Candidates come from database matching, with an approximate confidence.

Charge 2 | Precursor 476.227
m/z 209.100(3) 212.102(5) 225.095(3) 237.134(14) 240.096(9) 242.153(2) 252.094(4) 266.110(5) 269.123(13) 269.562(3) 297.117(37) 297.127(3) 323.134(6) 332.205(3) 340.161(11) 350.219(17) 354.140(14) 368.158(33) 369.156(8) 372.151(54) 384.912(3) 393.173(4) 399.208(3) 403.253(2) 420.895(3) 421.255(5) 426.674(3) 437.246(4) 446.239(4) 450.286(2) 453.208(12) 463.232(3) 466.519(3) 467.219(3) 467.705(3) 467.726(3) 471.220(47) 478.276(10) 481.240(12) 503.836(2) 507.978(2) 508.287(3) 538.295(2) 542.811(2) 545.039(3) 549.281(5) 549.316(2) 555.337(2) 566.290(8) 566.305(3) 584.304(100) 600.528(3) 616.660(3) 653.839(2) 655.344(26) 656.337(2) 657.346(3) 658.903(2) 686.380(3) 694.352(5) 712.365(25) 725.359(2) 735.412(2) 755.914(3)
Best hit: (pyro)-QGAGALVHSE
Confidence in the match: very likely, 90%
Modifications: cyclisation to pyroglutamate on the N-terminus
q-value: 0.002
From protein: Cysteine and glycine-rich protein 1 (Csrp1, P97315)
Taxon: Mus musculus
Order not shown by the fragments: Q1-A3, H8-E10
Annotation: a3 212.102, internal VH 237.134, b3 240.096, a4 269.123, b4 297.117, a5 340.161, internal LVH 350.219, y3-H2O 354.140, b5 368.158, y3 372.151, internal ALVH 421.255, y4-H2O 453.208, b6-H2O 463.232, prec-H2O^2 467.219, prec-NH3^2 467.726, y4 471.220, b6 481.240, y5-H2O 566.290, y5 584.304, y6 655.344, y7-H2O 694.352, y7 712.365

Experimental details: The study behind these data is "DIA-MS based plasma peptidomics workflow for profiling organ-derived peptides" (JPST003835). The sample was obtained from Mus musculus. Sample details: material: cerebellum; extract: endogenous peptide extract. The peptides were not produced by a protease digestion step. The mass spectrometer used for acquisition was timsTOF HT.